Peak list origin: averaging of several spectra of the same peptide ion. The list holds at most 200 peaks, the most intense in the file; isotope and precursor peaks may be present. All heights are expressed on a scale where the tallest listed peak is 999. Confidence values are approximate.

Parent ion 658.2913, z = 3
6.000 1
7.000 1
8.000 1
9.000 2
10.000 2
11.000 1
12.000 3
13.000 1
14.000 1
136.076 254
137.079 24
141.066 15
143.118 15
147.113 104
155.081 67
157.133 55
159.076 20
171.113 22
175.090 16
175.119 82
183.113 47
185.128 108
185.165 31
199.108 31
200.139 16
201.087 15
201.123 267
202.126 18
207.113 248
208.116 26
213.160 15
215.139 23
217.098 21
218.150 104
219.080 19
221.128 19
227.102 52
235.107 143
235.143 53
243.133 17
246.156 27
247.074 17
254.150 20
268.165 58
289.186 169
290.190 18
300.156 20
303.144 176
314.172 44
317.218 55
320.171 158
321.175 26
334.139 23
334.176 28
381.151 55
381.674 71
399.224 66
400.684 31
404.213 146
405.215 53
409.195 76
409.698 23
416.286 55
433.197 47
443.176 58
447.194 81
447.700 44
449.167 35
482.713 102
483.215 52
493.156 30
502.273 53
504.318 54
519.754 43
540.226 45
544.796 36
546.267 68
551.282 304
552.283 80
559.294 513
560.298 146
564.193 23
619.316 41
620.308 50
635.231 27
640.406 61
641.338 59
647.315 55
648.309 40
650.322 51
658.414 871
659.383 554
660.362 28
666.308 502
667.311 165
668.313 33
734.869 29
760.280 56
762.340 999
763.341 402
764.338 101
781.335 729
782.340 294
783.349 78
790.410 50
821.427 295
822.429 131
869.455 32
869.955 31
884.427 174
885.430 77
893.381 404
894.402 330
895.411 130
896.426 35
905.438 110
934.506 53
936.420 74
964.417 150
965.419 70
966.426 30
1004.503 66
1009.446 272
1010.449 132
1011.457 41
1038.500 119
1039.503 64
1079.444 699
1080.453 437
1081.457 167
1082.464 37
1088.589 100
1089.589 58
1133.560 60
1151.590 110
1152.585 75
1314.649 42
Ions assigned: immonium Y = 136.076, immonium Y isotope = 137.079, y1 = 147.113, internal-PE-CO = 199.108, y2-H2O = 200.139, y2-NH3 = 201.123, y2-NH3 isotope = 202.126, y2 = 218.150, internal-DM-CO = 219.080, internal-PE = 227.102, internal-DM = 247.074, y3 = 289.186, y3 isotope = 290.190, internal-ADL = 300.156, b2-NH3 = 303.144, b2 = 320.171, b2 isotope = 321.175, internal-FDA = 334.139, b6++ = 381.674, y4 = 404.213, y4 isotope = 405.215, internal-PETD = 443.176, b7++ = 447.194, b7++ isotope = 447.700, internal-N(+0.98)FDA = 449.167, b8++ = 482.713, b8++ isotope = 483.215, internal-DN(+0.98)FD = 493.156, b9++ = 540.226, b4 = 546.267, y5 = 551.282, y5 isotope = 552.283, a5 = 619.316, b5 = 647.315, b5 isotope = 648.309, y6 = 666.308, y6 isotope = 667.311, y6 2nd isotope = 668.313, b6 = 762.340, b6 isotope = 763.341, b6 2nd isotope = 764.338, y7 = 781.335, y7 isotope = 782.340, y7 2nd isotope = 783.349, b7 = 893.381, a8 = 936.420, b8 = 964.417, b8 isotope = 965.419, b8 2nd isotope = 966.426, y9 = 1009.446, y9 isotope = 1010.449, y9 2nd isotope = 1011.457, b9 = 1079.444, b9 isotope = 1080.453, b9 2nd isotope = 1081.457, b9 3rd isotope = 1082.464
Putative peptide: YRPETDMADLDN(+0.98)FDAAK
Certainty: almost certain, 99%
Theoretical neutral mass: 1971.8520 Da
Backbone bonds with an ion: 14 of 16
Source protein: Lysine--tRNA ligase, heat inducible (lysU, P0A8N5)
Taxon: Escherichia coli

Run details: The sample was prepared from Escherichia coli. Fragmentation type: HCD.